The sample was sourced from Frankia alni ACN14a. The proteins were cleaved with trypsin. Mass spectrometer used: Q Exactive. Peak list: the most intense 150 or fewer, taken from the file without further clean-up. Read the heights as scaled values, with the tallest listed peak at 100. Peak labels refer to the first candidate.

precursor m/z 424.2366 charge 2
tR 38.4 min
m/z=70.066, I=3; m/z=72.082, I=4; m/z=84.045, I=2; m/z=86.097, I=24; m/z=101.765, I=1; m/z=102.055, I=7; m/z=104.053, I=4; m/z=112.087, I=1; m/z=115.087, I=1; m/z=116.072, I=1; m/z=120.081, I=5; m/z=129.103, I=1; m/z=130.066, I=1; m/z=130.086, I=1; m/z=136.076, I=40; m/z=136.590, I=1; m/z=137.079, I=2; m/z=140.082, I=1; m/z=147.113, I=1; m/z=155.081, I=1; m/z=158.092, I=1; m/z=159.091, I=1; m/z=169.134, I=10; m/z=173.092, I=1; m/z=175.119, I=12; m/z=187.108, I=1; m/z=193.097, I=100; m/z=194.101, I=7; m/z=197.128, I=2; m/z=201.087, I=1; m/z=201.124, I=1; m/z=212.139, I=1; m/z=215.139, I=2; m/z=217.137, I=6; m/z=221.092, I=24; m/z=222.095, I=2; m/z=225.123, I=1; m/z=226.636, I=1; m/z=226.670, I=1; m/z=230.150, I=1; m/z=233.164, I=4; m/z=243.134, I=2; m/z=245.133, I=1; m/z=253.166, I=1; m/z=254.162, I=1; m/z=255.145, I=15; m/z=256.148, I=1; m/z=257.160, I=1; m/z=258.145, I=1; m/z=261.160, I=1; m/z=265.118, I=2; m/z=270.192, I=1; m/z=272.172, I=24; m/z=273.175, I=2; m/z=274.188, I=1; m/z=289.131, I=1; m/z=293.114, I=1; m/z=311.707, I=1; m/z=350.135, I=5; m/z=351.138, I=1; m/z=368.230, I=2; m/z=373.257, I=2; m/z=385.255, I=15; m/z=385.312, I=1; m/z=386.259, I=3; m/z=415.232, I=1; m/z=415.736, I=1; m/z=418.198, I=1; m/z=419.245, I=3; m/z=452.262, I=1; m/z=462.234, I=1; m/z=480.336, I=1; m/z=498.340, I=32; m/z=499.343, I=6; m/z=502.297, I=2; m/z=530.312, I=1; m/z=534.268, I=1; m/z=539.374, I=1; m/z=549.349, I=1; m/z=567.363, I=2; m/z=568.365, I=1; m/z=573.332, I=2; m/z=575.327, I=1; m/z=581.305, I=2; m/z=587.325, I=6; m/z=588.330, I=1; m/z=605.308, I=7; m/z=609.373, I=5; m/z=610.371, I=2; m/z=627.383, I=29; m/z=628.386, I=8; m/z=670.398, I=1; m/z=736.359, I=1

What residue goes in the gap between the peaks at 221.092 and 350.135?
The spacing of 129.043 matches glutamate (E), whose residue mass is 129.043.

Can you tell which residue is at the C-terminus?
R, arginine.

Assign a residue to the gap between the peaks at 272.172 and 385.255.
The spacing comes out at 113.083. That corresponds to leucine or isoleucine (L/I), residue mass 113.084.

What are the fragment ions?
70.066,immonium P
84.045,immonium E-H2O
86.097,immonium L/I
102.055,immonium E
112.087,immonium R-NH3
136.076,immonium Y
137.079,immonium Y isotope
158.092,y1-NH3
175.119,y1
193.097,a2
194.101,a2 isotope
215.139,internal EL-CO
221.092,b2
222.095,b2 isotope
225.123,internal EL-H2O
243.134,internal EL
254.162,y2-H2O
255.145,y2-NH3
256.148,y2-NH3 isotope
265.118,internal YE-CO
272.172,y2
273.175,y2 isotope
293.114,internal YE
350.135,b3
351.138,b3 isotope
368.230,y3-NH3
385.255,y3
386.259,y3 isotope
415.232,prec-H2O++
415.736,prec-H2O++ isotope
498.340,y4
499.343,y4 isotope
609.373,y5-H2O
627.383,y5
628.386,y5 isotope

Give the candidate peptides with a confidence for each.
GYELLPR
Estimated probability: 0.99